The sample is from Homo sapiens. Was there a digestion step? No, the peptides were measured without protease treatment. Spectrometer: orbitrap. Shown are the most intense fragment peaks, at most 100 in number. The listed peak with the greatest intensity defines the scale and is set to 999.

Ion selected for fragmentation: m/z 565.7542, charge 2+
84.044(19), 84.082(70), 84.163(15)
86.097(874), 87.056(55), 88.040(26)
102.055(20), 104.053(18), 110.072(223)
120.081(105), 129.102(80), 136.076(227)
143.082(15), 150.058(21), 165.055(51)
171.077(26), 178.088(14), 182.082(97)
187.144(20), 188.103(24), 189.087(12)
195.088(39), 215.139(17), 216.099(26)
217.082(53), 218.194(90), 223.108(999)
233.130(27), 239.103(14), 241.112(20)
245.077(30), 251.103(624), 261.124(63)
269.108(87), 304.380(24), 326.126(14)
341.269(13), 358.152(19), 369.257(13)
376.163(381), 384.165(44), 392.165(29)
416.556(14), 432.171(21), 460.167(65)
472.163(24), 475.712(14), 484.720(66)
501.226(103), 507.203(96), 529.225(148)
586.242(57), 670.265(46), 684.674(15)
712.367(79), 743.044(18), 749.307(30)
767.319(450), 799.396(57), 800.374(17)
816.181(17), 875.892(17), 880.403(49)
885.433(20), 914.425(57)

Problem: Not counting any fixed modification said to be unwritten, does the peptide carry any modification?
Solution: No modifications to list.

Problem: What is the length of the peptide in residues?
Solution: 9 residues.

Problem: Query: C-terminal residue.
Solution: Tyrosine, written Y.

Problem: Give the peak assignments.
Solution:
mz,ion
86.097,immonium L/I
104.053,immonium M
110.072,immonium H
136.076,immonium Y
182.082,y1
195.088,internal HG
223.108,a2
233.130,internal PY-CO
239.103,y2
241.112,internal MH-CO
251.103,b2
261.124,internal PY
269.108,internal MH
326.126,internal MHG
358.152,y3-H2O
376.163,y3
384.165,y6²⁺
392.165,internal PYM
432.171,internal YMH
507.203,y4
529.225,internal PYMH
586.242,internal PYMHG
670.265,y5
767.319,y6
880.403,y7

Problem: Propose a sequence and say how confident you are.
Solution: SYIPYMHGY (secure, 99%)

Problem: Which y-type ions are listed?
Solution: y1, y2, y3, y4, y5, y6 and y7.

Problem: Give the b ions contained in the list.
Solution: b2.

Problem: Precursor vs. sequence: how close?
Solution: Calculated m/z 565.7524 implies an error of +3.2 ppm.

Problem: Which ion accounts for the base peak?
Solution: The signal at m/z 223.108 corresponds to a2, namely the first 2 residues (SY), charge 1+, minus CO.